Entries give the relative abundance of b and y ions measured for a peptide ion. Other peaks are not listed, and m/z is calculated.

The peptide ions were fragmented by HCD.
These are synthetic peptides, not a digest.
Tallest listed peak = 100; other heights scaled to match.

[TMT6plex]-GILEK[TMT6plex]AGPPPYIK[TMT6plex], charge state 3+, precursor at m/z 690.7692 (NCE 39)
* '287.192','15' = b1
* '375.242','4' = y4++
* '376.276','42' = y1
* '400.276','21' = b2
* '423.768','20' = y5++
* '472.294','8' = y6++
* '489.360','20' = y2
* '500.334','26' = b5++
* '513.360','13' = b3
* '535.852','30' = b6++
* '564.363','100' = b7++
* '612.889','28' = b8++
* '642.402','18' = b4
* '652.423','10' = y3
* '661.416','5' = b9++
* '714.953','7' = y9++
* '749.476','30' = y4
* '779.474','4' = y10++
* '791.474','8' = b11++
* '836.016','4' = y11++
* '846.529','32' = y5
* '848.016','4' = b12++
* '892.558','1' = y12++
* '943.581','16' = y6
* '999.660','4' = b5
* '1000.603','11' = y7
* '1070.697','4' = b6
* '1071.640','5' = y8
* '1127.719','7' = b7

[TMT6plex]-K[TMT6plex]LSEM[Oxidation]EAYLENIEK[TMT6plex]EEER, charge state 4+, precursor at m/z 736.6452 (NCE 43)
* '175.119','100' = y1
* '294.218','38' = b1++
* '304.162','88' = y2
* '350.760','25' = b2++
* '394.276','41' = b3++
* '433.204','22' = y3
* '458.797','73' = b4++
* '460.256','22' = y5++
* '524.777','5' = y6++
* '532.315','10' = b5++
* '562.247','14' = y4
* '581.319','9' = y7++
* '587.428','15' = b1
* '596.836','25' = b6++
* '632.355','23' = b7++
* '638.341','19' = y8++
* '700.512','5' = b2
* '702.862','10' = y9++
* '713.886','11' = b8++
* '759.404','10' = y10++
* '787.544','4' = b3
* '840.936','7' = y11++
* '876.454','10' = y12++
* '916.587','9' = b4
* '919.505','11' = y5
* '940.976','4' = y13++
* '1048.547','10' = y6
* '1161.631','6' = y7
* '1275.674','11' = y8
* '1404.717','7' = y9
* '1517.801','4' = y10

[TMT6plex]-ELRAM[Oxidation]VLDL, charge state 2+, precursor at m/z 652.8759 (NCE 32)
* '132.102','2' = y1
* '247.129','10' = y2
* '350.221','2' = b4++
* '359.213','9' = b1
* '360.213','3' = y3
* '423.739','5' = b5++
* '459.281','8' = y4
* '472.297','1' = b2
* '473.273','6' = b6++
* '473.773','2' = y8++
* '529.815','20' = b7++
* '587.329','100' = b8++
* '628.398','3' = b3
* '945.539','1' = b6
* '946.539','2' = y8
* '1058.623','1' = b7

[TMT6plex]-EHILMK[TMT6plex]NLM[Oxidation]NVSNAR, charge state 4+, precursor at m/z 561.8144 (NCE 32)
* '175.119','8' = y1
* '248.639','12' = b2++
* '305.182','33' = b3++
* '359.213','8' = b1
* '360.199','8' = y3
* '361.724','33' = b4++
* '404.251','29' = b6+++
* '427.244','8' = b5++
* '442.265','83' = b7+++
* '447.231','88' = y4
* '479.960','50' = b8+++
* '496.272','100' = b2
* '528.972','29' = b9+++
* '546.299','46' = y5
* '566.986','21' = b10+++
* '600.009','8' = b11+++
* '605.873','25' = b6++
* '609.356','38' = b3
* '660.342','71' = y6
* '662.894','50' = b7++
* '696.385','17' = y10++
* '719.436','17' = b8++
* '722.440','8' = b4
* '761.905','25' = y11++
* '792.954','8' = b9++
* '807.378','21' = y7
* '818.447','25' = y12++
* '849.975','8' = b10++

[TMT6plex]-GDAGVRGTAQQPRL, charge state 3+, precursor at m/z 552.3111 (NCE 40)
* '132.102','3' = y1
* '287.192','5' = b1
* '288.203','3' = y2
* '385.256','24' = y3
* '393.227','22' = b6++
* '402.219','100' = b2
* '421.738','2' = b7++
* '472.262','9' = b8++
* '473.256','16' = b3
* '507.780','37' = b9++
* '513.314','12' = y4
* '513.794','3' = y9++
* '530.277','77' = b4
* '571.809','65' = b10++
* '591.839','4' = y11++
* '627.357','89' = y12++
* '629.346','21' = b5
* '635.839','44' = b11++
* '641.373','13' = y5
* '684.365','8' = b12++
* '684.871','8' = y13++
* '712.410','14' = y6
* '813.458','7' = y7
* '842.468','1' = b7
* '870.479','30' = y8
* '1142.612','2' = b10

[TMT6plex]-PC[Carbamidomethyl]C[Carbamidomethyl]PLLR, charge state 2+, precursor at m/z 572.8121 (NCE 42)
* '175.119','100' = y1
* '288.203','3' = y2
* '487.254','18' = b2
* '498.340','14' = y4
* '647.284','39' = b3
* '658.370','7' = y5
* '744.337','3' = b4
* '818.401','6' = y6
* '857.421','16' = b5

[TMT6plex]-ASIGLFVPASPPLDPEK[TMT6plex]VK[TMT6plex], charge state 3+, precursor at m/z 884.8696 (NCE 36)
* '301.207','5' = b1
* '376.276','7' = y1
* '388.239','8' = b2
* '416.805','5' = y3++
* '475.344','4' = y2
* '501.323','8' = b3
* '529.852','100' = y5++
* '558.345','14' = b4
* '587.366','4' = y6++
* '671.429','34' = b5
* '692.434','8' = y8++
* '740.961','47' = y9++
* '784.477','8' = y10++
* '818.497','58' = b6
* '832.602','4' = y3
* '868.522','13' = y12++
* '917.566','58' = b7
* '961.645','1' = y4
* '1058.697','41' = y5
* '1085.656','6' = b9
* '1172.688','11' = b10
* '1173.724','9' = y6
* '1286.808','2' = y7
* '1383.861','9' = y8
* '1480.914','9' = y9
* '1567.946','2' = y10
* '1594.904','3' = b14
* '1736.036','4' = y12

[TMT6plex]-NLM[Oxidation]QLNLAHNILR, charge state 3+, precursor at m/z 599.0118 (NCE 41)
* '175.119','53' = y1
* '288.203','12' = y2
* '326.698','25' = y5++
* '344.213','44' = b1
* '362.217','7' = y6++
* '401.287','13' = y3
* '418.759','3' = y7++
* '457.297','100' = b2
* '475.780','2' = y8++
* '515.330','42' = y4
* '604.333','61' = b3
* '652.389','64' = y5
* '723.426','60' = y6
* '732.391','40' = b4
* '836.510','27' = y7
* '845.475','8' = b5
* '950.553','37' = y8
* '959.518','12' = b6
* '1063.637','9' = y9
* '1191.696','3' = y10

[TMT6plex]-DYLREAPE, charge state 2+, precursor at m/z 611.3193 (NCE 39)
* '148.060','3' = y1
* '245.113','100' = y2
* '316.150','7' = y3
* '345.197','33' = b1
* '389.226','34' = b4++
* '453.748','29' = b5++
* '489.266','11' = b6++
* '508.260','34' = b2
* '537.793','7' = b7++
* '601.294','6' = y5
* '621.345','25' = b3
* '714.378','6' = y6
* '877.441','43' = y7

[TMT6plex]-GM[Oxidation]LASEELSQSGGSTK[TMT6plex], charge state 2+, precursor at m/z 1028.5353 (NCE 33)
* '287.192','35' = b1
* '376.276','100' = y1
* '434.227','29' = b2
* '477.323','53' = y2
* '547.311','29' = b3
* '564.355','35' = y3
* '618.348','41' = b4
* '621.377','35' = y4
* '678.398','71' = y5
* '705.380','18' = b5
* '765.430','82' = y6
* '834.423','18' = b6
* '893.489','41' = y7
* '963.465','35' = b7
* '980.521','82' = y8
* '1076.550','18' = b8
* '1093.605','41' = y9
* '1163.582','6' = b9
* '1222.648','24' = y10
* '1351.690','12' = y11
* '1438.722','18' = y12
* '1509.759','6' = y13

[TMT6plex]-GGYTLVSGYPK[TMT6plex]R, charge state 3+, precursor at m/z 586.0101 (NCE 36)
* '175.119','100' = y1
* '287.192','7' = b1
* '315.218','12' = y3++
* '344.213','9' = b2
* '425.261','10' = y5++
* '468.777','12' = y6++
* '507.276','17' = b3
* '574.853','10' = y8++
* '608.324','53' = b4
* '625.377','15' = y9++
* '629.430','17' = y3
* '721.408','68' = b5
* '735.419','9' = y11++
* '791.456','31' = b11++
* '820.477','14' = b6
* '849.514','13' = y5
* '907.509','7' = b7
* '936.546','23' = y6
* '964.530','13' = b8
* '1035.615','13' = y7